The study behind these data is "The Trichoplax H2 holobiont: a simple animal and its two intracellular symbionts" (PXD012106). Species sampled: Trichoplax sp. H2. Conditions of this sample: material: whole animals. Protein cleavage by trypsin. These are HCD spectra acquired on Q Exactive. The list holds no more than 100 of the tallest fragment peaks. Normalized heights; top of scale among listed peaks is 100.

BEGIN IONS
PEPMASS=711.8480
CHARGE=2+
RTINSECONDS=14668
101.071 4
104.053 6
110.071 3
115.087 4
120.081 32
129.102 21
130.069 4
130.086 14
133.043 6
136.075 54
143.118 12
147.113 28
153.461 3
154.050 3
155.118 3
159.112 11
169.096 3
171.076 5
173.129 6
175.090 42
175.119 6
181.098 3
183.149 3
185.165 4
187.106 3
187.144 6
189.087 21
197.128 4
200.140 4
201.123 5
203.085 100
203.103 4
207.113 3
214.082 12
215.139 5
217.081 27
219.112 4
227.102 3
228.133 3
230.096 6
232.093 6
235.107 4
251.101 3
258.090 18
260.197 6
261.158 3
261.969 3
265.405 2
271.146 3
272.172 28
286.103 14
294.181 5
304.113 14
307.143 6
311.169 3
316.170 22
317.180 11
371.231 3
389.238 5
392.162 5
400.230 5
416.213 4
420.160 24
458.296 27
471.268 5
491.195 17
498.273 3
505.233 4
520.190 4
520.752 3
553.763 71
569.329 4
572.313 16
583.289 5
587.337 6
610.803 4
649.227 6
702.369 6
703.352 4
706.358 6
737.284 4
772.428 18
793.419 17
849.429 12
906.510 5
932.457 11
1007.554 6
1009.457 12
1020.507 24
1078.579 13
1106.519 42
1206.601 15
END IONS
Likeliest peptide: MALPC(cam)FDEPTLK at M+1 (probable, 90%); alternatively SESVSNLWMELK (unlikely, 5%)
More than one sequence is compatible with the scan.
Modifications: carbamidomethylation on C5; Elemental formula: C63H100N14O19S2; Theoretical neutral mass: 1420.6731 Da; Backbone bonds with an ion: 9 of 11; Measured neutral mass: 1421.681 Da (M+1 peak); Order taken from the database: M1-A2, P9-T10
Identified fragments (best match): 104.053 imm. M | 120.081 imm. F | 129.102 y1-H2O | 130.086 y1-NH3 | 133.043 imm. C(cam) | 147.113 y1 | 175.090 a2 | 187.144 internal TL-CO | 197.128 internal TL-H2O | 203.085 b2 | 215.139 internal TL | 227.102 internal EP | 230.096 internal PC(cam)-CO | 258.090 internal PC(cam) | 260.197 y2 | 316.170 b3 | 416.213 y7-H2O++ | 458.296 y4 | 505.233 y8++ | 553.763 y9++ | 569.329 y5-H2O | 587.337 y5 | 649.227 internal PC(cam)FDE | 702.369 y6 | 849.429 y7 | 1009.457 y8 | 1106.519 y9